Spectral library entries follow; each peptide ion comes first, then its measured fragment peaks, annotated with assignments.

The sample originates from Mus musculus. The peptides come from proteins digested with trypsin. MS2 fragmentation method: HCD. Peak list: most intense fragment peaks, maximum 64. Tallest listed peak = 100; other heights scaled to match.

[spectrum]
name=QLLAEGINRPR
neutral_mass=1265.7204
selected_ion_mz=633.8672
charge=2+
#Peak m/z;Abund;ion
101.071;16;a1
102.055;12;immonium E
110.071;85;
112.087;15;immonium R-17
120.081;29;
129.102;100;
130.086;28;
136.075;34;
143.117;11;
147.113;51;
152.082;19;
158.093;18;y1-17
171.112;12;
173.129;15;
175.119;83;y1
185.165;11;
186.124;10;
197.129;16;
200.140;25;
201.087;10;
201.124;14;
204.135;18;
213.088;11;
214.154;31;a2
217.115;11;
218.151;15;
224.140;11;b2-18
226.118;33;
234.147;12;
242.149;28;b2
244.164;38;
246.156;86;
246.181;12;
251.150;12;
258.145;12;
272.171;69;y2
277.120;11;
288.202;10;
302.840;13;
304.165;23;
355.235;13;b3
356.715;15;y6^2+
406.209;22;
413.177;11;
458.235;19;
482.308;18;
513.310;22;
532.301;10;
570.300;27;
589.298;12;
602.825;14;
615.303;44;
616.299;30;
616.337;28;
624.313;21;
624.870;52;
625.361;84;precursor-17^2+
676.379;39;
680.346;11;
695.394;11;y6-17
777.426;22;
890.513;17;
895.478;17;y8-17
912.499;10;y8
Reliability: 98%

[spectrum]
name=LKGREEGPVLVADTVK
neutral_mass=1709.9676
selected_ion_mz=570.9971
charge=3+
#Peak m/z;Abund;ion
120.081;13;
129.102;100;y1-18
130.086;21;y1-17
136.076;21;
143.118;10;internal VA-28
147.113;42;y1
169.134;11;internal PV-28
171.113;11;internal VA
173.128;15;internal TV-28
175.119;35;
185.165;17;internal VL-28
195.090;12;
197.128;10;internal PV
201.123;13;internal TV
213.160;10;internal VL
215.139;8;
216.694;16;
239.114;39;
244.165;28;
246.181;14;y2
288.203;95;
345.213;12;
347.228;21;y3
387.187;8;internal VADT
434.237;44;b8^2+
462.256;10;y4
469.773;62;
479.280;12;
482.238;11;
483.772;52;b9^2+
486.789;34;
500.258;12;
526.320;17;
533.294;63;y5
540.316;32;b10^2+
553.280;14;
561.779;56;
563.277;28;
568.237;8;
573.338;14;
589.848;13;b11^2+
632.361;65;y6
682.871;9;
688.361;12;
713.397;13;b6
725.362;11;
735.402;75;y14^2+
745.445;74;y7
770.415;26;b7
799.451;31;y15^2+
799.943;22;
803.388;15;
835.354;19;
844.519;18;y8
853.354;14;
864.448;10;
902.458;35;
938.529;9;
966.536;24;b9
967.528;12;
972.569;9;
1003.502;33;
1013.489;13;
1079.609;8;
Reliability: 99%